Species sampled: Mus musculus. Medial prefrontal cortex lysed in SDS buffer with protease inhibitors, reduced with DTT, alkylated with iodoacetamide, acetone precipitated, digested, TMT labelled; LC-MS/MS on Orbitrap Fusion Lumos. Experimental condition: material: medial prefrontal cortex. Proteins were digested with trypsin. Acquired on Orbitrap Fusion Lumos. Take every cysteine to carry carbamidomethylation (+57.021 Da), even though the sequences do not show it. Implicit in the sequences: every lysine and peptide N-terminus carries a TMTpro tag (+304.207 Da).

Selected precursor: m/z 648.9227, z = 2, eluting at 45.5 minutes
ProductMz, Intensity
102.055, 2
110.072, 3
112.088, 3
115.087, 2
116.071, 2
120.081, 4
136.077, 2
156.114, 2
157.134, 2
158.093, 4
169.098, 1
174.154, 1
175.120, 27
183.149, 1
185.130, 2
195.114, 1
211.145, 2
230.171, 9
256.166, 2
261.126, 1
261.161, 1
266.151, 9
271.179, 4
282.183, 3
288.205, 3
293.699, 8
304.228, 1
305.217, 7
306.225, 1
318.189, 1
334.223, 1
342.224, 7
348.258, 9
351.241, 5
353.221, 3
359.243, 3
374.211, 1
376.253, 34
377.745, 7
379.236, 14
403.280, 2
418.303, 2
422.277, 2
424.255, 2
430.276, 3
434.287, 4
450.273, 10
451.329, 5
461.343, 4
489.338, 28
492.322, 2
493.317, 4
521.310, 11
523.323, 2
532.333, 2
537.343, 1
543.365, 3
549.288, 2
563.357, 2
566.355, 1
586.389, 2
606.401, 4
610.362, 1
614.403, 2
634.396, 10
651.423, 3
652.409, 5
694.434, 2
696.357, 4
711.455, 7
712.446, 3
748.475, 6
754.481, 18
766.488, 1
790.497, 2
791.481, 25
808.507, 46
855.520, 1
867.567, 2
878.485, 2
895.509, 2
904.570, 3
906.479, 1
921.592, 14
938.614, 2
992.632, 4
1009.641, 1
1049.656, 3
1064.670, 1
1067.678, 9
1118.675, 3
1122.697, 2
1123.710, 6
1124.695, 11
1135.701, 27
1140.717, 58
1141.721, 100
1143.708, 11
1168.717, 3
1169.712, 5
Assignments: {"175.12": "y1 +R", "288.21": "y2 +L", "359.24": "y3 +A", "430.28": "y4 +A", "543.37": "y5 +L", "614.40": "y6 +A", "711.46": "y7 +P", "808.51": "y8 +P", "921.59": "y9 +L", "376.25": "b1 +A", "489.34": "b2 +L", "586.39": "b3 +P", "754.48": "b5 +PA", "867.57": "b6 +L", "1009.64": "b8 +AA", "158.09": "y1-NH3", "271.18": "y2-NH3", "694.43": "y7-NH3", "791.48": "y8-NH3", "904.57": "y9-NH3", "348.26": "a1", "461.34": "a2", "256.17": "internal-ALA", "266.15": "internal-PPA", "282.18": "internal-PAL", "353.22": "internal-PALA", "379.24": "internal-LPPA", "424.26": "internal-PALAA", "450.27": "internal-PPALA", "521.31": "internal-PPALAA", "537.34": "internal-PALAAL", "112.09": "Imm-R-NH3", "305.22": "whole tag"}
Peptide matches:
#1 ALPPALAALR (near certain)
Molecular formula: C54[13C]7H106N14[15N]2O14
Calculated mass: 1295.8250 Da
Error: +4.5 ppm
Bonds covered: 9 of 9
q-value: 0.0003